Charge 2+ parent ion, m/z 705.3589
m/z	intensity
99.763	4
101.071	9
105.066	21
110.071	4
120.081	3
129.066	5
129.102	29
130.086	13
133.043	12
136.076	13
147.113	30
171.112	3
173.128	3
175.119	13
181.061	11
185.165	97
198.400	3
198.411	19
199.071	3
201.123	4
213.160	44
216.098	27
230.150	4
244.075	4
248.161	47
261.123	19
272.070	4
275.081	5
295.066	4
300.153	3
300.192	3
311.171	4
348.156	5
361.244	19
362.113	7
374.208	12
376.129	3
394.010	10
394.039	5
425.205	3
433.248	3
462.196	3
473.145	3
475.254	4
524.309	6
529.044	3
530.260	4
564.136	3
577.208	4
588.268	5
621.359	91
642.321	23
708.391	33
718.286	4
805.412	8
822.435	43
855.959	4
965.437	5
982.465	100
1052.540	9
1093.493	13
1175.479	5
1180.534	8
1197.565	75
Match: VLSQC[Carbamidomethyl]NSPYITK - 99%
Elemental formula: C61H100N16O20S | Precursor error: +0.8 ppm | Backbone bonds with an ion: 10 of 11 | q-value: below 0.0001 | Source protein: non-specific serine/threonine protein kinase (G4VR95) | Residues: 68-79
Peak assignments:
| m/z | ion |
|---|---|
| 147.113 | y1 |
| 248.161 | y2 |
| 361.244 | y3 |
| 524.309 | y4 |
| 621.359 | y5 |
| 708.391 | y6 |
| 822.435 | y7 |
| 982.465 | y8 |
| 1197.565 | y10 |
| 213.160 | b2 |
| 300.192 | b3 |
| 129.102 | y1-H2O |
| 130.086 | y1-NH3 |
| 230.150 | y2-H2O |
| 805.412 | y7-NH3 |
| 965.437 | y8-NH3 |
| 1093.493 | y9-NH3 |
| 1180.534 | y10-NH3 |
| 185.165 | a2 |
| 173.128 | internal LS-CO |
| 201.123 | internal LS |
| 216.098 | internal SQ |
| 261.123 | internal PY |
| 275.081 | internal C[Carbamidomethyl]N |
| 348.156 | internal SPY |
| 362.113 | internal C[Carbamidomethyl]NS |
| 374.208 | internal PYI |
| 376.129 | internal SQC[Carbamidomethyl] |
| 462.196 | internal NSPY |
| 475.254 | internal PYIT |
| 101.071 | imm Q |
| 133.043 | imm C(cam) |
| 136.076 | imm Y |

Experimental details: The biological source of the sample is Schistosoma mansoni. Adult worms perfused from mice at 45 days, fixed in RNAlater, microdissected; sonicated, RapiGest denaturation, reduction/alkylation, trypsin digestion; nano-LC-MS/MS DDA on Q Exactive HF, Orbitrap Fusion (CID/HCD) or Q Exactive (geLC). The sample: material: esophageal fragment; time: adult, 45 days after mouse infection. The enzyme used for digestion was trypsin.